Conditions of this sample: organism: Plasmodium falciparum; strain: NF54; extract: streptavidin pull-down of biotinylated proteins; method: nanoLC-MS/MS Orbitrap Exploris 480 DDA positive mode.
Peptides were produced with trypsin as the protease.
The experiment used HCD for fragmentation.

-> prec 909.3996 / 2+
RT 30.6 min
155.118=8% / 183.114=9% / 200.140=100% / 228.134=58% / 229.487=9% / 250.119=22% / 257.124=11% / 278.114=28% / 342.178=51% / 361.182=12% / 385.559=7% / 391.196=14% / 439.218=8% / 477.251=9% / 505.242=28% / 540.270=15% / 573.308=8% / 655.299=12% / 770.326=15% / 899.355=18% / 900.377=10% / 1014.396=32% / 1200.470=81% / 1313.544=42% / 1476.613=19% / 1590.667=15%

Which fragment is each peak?
200.14 = a2, 228.13 = b2, 250.12 = int. NY-CO, 278.11 = int. NY, 342.18 = b3, 391.20 = int. INY, 439.22 = y3, 505.24 = b4, 540.27 = y4, 655.30 = y5, 770.33 = y6, 899.36 = y7, 900.38 = prec-H2O²⁺, 1014.40 = y8, 1200.47 = y9, 1313.54 = y10, 1476.61 = y11, 1590.67 = y12

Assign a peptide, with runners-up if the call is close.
{"NINYIWDEDDTYEK": 0.99}

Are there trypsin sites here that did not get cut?
No missed cleavages.

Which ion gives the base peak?
The ion a2 accounts for m/z 200.140: the first 2 residues (NI), charge 1+, minus CO.

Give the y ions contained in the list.
y3, y4, y5, y6, y7, y8, y9, y10, y11 and y12.